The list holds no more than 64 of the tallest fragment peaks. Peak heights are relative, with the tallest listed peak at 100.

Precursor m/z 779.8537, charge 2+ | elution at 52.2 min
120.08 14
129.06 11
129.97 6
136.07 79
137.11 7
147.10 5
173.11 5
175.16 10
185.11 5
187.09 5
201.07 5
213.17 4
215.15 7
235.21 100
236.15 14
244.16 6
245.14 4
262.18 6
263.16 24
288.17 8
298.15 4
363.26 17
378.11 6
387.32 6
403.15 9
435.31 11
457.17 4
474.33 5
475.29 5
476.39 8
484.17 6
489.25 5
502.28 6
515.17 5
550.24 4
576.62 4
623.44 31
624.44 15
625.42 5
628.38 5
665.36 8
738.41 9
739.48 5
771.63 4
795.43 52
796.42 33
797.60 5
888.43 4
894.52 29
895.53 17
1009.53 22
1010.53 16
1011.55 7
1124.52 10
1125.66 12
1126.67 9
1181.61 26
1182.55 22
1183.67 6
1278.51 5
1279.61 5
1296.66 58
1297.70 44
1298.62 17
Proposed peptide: YVDGDDVGDFITSR (confidence 0.99)
Chemical formula: C67H99N17O26 | Theoretical neutral mass: 1557.6947 Da | Precursor error: -1.2 ppm | Explained intensity: 61% | Cleavages seen: 12 of 13 | Source protein: Uncharacterized protein (A0A913X7I8) | Protein positions: 4285-4298 | Residues whose order the peaks leave open: Y1-V2
Peak labels: 175.16 (y1), 262.18 (y2), 363.26 (y3), 476.39 (y4), 623.44 (y5), 738.41 (y6), 795.43 (y7), 894.52 (y8), 1009.53 (y9), 1124.52 (y10), 1181.61 (y11), 1296.66 (y12), 263.16 (b2), 378.11 (b3), 435.31 (b4), 550.24 (b5), 665.36 (b6), 244.16 (y2-H2O), 235.21 (a2), 120.08 (imm F), 624.44 (y5 isotope), 739.48 (y6 isotope), 796.42 (y7 isotope), 895.53 (y8 isotope), 1010.53 (y9 isotope), 1182.55 (y11 isotope)

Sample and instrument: This one is from Exaiptasia diaphana. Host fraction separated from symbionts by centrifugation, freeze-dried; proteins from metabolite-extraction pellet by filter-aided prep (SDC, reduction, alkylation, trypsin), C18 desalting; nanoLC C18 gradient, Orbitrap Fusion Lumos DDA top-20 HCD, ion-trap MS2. Experimental condition: material: host tissue fraction (symbionts removed). Peptides were produced with trypsin as the protease. Run on Orbitrap Fusion Lumos, fragmented with HCD. Fragment tolerance: 0.5 m/z.